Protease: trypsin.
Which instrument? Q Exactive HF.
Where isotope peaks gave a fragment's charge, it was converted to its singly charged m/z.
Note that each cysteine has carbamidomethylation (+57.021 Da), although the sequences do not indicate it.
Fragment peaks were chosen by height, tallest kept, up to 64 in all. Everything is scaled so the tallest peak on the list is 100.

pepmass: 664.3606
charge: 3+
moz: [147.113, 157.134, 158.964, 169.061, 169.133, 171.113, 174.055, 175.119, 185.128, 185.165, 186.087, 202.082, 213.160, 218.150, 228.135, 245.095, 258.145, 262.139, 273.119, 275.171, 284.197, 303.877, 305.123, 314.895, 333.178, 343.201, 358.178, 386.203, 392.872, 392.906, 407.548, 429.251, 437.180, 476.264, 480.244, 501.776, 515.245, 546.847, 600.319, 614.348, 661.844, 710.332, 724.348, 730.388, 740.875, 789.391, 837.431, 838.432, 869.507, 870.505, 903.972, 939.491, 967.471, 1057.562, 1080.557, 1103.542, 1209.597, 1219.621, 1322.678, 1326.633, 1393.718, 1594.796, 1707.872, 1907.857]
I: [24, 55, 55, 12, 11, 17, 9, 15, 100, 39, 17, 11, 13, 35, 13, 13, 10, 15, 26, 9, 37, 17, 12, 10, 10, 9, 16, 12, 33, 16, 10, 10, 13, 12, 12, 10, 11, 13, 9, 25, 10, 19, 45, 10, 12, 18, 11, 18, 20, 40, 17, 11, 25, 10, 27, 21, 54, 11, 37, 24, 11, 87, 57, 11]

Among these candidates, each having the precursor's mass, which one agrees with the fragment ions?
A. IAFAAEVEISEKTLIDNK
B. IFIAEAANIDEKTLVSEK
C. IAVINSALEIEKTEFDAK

C
Number of matched b and y ions: 4 for A, 2 for B and 19 for C.

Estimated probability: 0.99
Matched peaks: y1 = 147.113, y2 = 218.150, y3 = 333.178, y4 = 480.244, y6 = 710.332, y7 = 838.432, y8 = 967.471, y9 = 1080.557, y10 = 1209.597, y11 = 1322.678, y11²⁺ = 661.844, y12 = 1393.718, y13²⁺ = 740.875, y14 = 1594.796, y15 = 1707.872, y16²⁺ = 903.972, y17²⁺ = 939.491, b2 = 185.128, b3 = 284.197, y14-NH3²⁺ = 789.391, a2 = 157.134, int. AV = 171.113, int. VI-CO = 185.165, int. NS = 202.082, int. VI = 213.160, int. IN = 228.135, int. EK = 258.145, int. NSA = 273.119, int. INSA = 386.203